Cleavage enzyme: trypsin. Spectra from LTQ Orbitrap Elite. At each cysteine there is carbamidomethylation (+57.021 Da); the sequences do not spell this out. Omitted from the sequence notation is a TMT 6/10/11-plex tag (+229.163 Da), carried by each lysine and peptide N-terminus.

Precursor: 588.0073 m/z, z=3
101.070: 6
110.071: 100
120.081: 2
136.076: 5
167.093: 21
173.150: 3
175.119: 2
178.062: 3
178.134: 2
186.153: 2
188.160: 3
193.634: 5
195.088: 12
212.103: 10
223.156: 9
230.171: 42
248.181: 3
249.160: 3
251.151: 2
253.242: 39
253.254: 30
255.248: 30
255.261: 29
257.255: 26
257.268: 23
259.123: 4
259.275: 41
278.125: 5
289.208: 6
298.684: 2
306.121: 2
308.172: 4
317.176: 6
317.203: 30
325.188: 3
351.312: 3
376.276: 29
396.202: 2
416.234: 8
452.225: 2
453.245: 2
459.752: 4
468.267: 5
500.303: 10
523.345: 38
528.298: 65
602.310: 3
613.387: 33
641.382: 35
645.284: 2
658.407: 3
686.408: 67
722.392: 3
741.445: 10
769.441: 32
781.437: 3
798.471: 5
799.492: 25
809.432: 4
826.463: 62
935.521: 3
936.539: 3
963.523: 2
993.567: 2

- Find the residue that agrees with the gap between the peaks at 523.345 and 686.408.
  The gap is 163.063, which matches tyrosine (Y), residue mass 163.063.

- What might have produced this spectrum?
  SPNLQGHIYFK (0.99)

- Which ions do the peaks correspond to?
  immonium Q = 101.070; immonium H = 110.071; immonium F = 120.081; immonium Y = 136.076; internal-GH-28 = 167.093; internal-GH = 195.088; internal-PN = 212.103; internal-HI-28 = 223.156; intact tag = 230.171; internal-HI = 251.151; a1 = 289.208; internal-GHI = 308.172; b1 = 317.203; internal-PNL = 325.188; y1 = 376.276; internal-PNLQ = 453.245; a3 = 500.303; y2 = 523.345; b3 = 528.298; a4 = 613.387; b4 = 641.382; y3 = 686.408; a5 = 741.445; b5 = 769.441; a6 = 798.471; y4 = 799.492; b6-17 = 809.432; b6 = 826.463; a7 = 935.521; b7 = 963.523; y6 = 993.567

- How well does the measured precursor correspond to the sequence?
  We calculate m/z 588.0066, so the error is +1.2 ppm.

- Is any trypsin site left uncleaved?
  Zero.

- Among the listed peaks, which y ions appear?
  y1, y2, y3, y4 and y6.

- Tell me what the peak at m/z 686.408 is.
  m/z 686.408 is assigned as y3, that is, the last 3 residues (YFK), charge 1+.